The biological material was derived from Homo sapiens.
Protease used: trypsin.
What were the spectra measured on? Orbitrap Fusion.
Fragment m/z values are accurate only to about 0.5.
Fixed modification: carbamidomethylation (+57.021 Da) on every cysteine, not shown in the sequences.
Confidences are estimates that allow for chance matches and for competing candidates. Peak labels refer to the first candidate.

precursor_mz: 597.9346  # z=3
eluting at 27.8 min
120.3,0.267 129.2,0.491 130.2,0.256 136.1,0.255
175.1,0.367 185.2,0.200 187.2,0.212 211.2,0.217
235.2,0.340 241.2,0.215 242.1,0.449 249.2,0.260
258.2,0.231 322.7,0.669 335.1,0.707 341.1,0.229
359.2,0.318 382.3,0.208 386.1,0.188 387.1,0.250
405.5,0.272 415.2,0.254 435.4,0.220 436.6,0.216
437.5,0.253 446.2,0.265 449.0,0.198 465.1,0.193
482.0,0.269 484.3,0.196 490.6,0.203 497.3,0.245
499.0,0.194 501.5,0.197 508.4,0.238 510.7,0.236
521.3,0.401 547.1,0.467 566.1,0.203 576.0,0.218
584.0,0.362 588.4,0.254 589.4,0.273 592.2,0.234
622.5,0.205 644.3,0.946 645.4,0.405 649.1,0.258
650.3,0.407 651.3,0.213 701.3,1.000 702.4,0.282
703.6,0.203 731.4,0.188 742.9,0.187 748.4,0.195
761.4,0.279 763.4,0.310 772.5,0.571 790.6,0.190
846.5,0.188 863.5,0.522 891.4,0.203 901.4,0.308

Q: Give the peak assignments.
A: y1 +R 175.1; y2 +C 335.1; y4 +PD 547.1; y5 +P 644.3; y5 2+ 322.7; y6 +G 701.3; y7 +A 772.5; y8 +E 901.4; b4 521.3; b5 +E 650.3; b6 +L 763.4; b6 2+ 382.3; b7 +Q 891.4; b7 2+ 446.2; b8 2+ +E 510.7; precursor-H2O 3+ 592.2; y5 isotope 645.4; b5 isotope 651.3; y6 isotope 702.4

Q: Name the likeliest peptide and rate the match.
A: GRCFELQEAGPPDCR
Assignment confidence: 99%

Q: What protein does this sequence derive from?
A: Autotaxin (ENPP2, Q13822), residues 61 to 75.

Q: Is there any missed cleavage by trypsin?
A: Cleavage was missed after R2, for a total of 1.

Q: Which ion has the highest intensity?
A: m/z 701.3 represents y6, namely the last 6 residues (GPPDCR), charge 1+.

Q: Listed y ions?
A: y1, y2, y4, y5, y6, y7 and y8.